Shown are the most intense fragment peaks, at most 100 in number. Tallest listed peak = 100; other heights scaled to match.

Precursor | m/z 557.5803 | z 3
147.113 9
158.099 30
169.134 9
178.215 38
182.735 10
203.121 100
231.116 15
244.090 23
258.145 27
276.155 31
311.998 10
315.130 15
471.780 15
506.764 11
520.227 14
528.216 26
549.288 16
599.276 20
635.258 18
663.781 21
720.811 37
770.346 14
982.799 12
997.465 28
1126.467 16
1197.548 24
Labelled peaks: 147.113: y1 | 203.121: a2 | 231.116: b2 | 258.145: y2-H2O | 276.155: y2 | 315.130: int(NEA) | 520.227: y4 | 528.216: b5-NH3 | 599.276: y10(2+) | 635.258: y5 | 663.781: y11(2+) | 720.811: y12(2+) | 770.346: y13(2+) | 997.465: y8 | 1197.548: y10
Candidates:
- MVNEAESFKDEDEK | very strong
PTMs: none
Precursor error: +3.0 ppm
Backbone bonds with an ion: 9 of 13
Source protein: Heat shock protein 70-2 (HSP70-2, V9VFS4)
Position in protein: 524-537
Precursor neutral mass: 1669.719 Da
Order taken from the database: A5-E6, S7-K9, E11-D12

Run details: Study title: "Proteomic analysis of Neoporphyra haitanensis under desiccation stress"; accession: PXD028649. Derived from Pyropia haitanensis. Recorded for this sample: material: thalli; treatment: desiccation to 5% relative water content. The proteins were cleaved with trypsin. Acquisition: HCD on Orbitrap Fusion Lumos.